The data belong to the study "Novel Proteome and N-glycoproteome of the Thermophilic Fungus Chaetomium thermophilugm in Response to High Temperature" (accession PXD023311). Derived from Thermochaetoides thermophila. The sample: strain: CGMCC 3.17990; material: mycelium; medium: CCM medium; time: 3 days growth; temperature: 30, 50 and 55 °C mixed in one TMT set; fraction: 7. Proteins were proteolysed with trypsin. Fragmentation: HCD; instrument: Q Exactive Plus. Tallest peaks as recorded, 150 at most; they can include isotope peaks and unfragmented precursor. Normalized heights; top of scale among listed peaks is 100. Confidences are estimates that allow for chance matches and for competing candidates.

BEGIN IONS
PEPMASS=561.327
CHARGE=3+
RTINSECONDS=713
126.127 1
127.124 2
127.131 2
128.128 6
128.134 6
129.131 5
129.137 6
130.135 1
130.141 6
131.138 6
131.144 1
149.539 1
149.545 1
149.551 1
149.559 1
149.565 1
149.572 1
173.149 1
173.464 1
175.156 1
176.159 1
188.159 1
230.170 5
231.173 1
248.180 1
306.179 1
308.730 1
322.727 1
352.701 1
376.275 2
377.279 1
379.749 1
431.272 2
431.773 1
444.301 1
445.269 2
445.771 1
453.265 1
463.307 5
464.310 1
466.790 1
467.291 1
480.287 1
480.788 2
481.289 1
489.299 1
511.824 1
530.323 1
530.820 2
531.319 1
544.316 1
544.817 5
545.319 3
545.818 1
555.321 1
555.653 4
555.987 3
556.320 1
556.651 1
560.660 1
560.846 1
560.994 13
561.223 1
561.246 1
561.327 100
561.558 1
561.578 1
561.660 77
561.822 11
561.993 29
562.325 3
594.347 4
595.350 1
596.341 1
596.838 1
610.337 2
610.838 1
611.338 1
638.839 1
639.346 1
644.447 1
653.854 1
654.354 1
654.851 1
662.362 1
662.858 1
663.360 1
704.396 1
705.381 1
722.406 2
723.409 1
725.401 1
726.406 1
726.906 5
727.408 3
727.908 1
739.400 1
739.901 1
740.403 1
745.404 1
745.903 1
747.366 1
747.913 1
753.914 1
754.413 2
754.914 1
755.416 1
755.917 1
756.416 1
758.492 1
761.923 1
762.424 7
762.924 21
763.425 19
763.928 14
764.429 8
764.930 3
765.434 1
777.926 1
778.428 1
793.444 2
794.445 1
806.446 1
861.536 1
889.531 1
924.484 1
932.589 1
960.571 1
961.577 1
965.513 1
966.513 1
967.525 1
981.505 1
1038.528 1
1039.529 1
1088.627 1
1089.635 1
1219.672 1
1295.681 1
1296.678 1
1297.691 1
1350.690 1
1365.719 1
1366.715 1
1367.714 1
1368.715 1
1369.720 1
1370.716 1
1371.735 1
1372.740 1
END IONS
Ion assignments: 376.28 (y1+ +K[TMT6plex]), 463.31 (y2+ +S), 594.35 (y3+ +M), 722.41 (y4+ +Q), 793.44 (y5+ +A), 981.51 (y6+ +M[Carbamidomethyl]), 1038.53 (y7+ +G), 644.45 (b2+ +[TMT6plex]-K[TMT6plex]G), 322.73 (b2++), 889.53 (b4+ +GM[Carbamidomethyl]), 445.27 (b4++), 960.57 (b5+ +A), 480.79 (b5++), 1088.63 (b6+ +Q), 544.82 (b6++), 1219.67 (b7+ +M), 610.34 (b7++), 653.85 (b8++ +S), 704.40 (y4-H2O+), 705.38 (y4-NH3+), 352.70 (y4-H2O++), 861.54 (a4+), 555.32 (parent-H2O+++), 555.65 (parent-NH3+++), 561.33 (parent+++), 230.17 (intact tag), 126.13 (tag reporter), 127.12 (tag reporter), 127.13 (tag reporter), 128.13 (tag reporter), 128.13 (tag reporter), 129.13 (tag reporter), 129.14 (tag reporter), 130.14 (tag reporter), 130.14 (tag reporter), 131.14 (tag reporter), 131.14 (tag reporter), 231.17 (intact tag isotope), 377.28 (y1+ isotope), 445.77 (b4++ isotope), 464.31 (y2+ isotope), 481.29 (b5++ isotope), 545.32 (b6++ isotope), 545.82 (b6++ 2nd isotope), 555.99 (parent-NH3+++ isotope), 556.32 (parent-NH3+++ 2nd isotope), 556.65 (parent-NH3+++ 3rd isotope), 561.66 (parent+++ isotope), 561.99 (parent+++ 2nd isotope), 562.33 (parent+++ 3rd isotope), 595.35 (y3+ isotope), 610.84 (b7++ isotope), 611.34 (b7++ 2nd isotope), 654.35 (b8++ isotope), 654.85 (b8++ 2nd isotope), 723.41 (y4+ isotope), 794.45 (y5+ isotope), 961.58 (b5+ isotope), 1039.53 (y7+ isotope), 1089.64 (b6+ isotope)
Proposed sequence: [TMT6plex]-K[TMT6plex]GGM[Carbamidomethyl]AQMSK[TMT6plex], probability 0.35 or something else, probability 0.65